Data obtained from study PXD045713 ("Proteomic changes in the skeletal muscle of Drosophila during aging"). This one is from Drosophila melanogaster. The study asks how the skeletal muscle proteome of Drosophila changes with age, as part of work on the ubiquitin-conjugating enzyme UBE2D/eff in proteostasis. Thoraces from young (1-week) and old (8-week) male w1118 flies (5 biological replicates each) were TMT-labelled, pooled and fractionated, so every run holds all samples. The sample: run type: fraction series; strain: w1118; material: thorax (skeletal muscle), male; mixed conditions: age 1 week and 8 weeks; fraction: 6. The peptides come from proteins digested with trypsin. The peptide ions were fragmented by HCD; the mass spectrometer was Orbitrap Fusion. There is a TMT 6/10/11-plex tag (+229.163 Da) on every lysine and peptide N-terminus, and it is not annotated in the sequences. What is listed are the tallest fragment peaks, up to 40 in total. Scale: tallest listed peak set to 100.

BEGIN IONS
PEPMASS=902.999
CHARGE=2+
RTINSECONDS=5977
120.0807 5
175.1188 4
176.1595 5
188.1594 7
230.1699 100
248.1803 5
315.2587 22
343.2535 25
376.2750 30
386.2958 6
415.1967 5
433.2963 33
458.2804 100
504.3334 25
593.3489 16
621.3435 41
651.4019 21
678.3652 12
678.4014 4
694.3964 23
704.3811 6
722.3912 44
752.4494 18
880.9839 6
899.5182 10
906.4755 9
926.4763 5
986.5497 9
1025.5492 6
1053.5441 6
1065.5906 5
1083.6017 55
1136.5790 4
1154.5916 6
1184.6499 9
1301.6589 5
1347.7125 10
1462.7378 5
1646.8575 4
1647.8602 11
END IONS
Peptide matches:
1. LDYTPSFTFAGK: 0.99
Monoisotopic mass: 1803.9813 Da
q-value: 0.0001
Precursor neutral mass: 1803.983 Da
Order not fixed by the main ion series: none
Identified fragments: y1 = 376.2750; y2 = 433.2963; y3 = 504.3334; y4 = 651.4019; y5 = 752.4494; y6 = 899.5182; y7 = 986.5497; y8 = 1083.6017; y9 = 1184.6499; y10 = 1347.7125; y11 = 1462.7378; b1 = 343.2535; b2 = 458.2804; b3 = 621.3435; b4 = 722.3912; b6 = 906.4755; b7 = 1053.5441; b8 = 1154.5916; b9 = 1301.6589; y8-H2O = 1065.5906; b4-H2O = 704.3811; b8-H2O = 1136.5790; a1 = 315.2587; a3 = 593.3489; a4 = 694.3964; a7 = 1025.5492; imm F = 120.0807; whole tag = 230.1699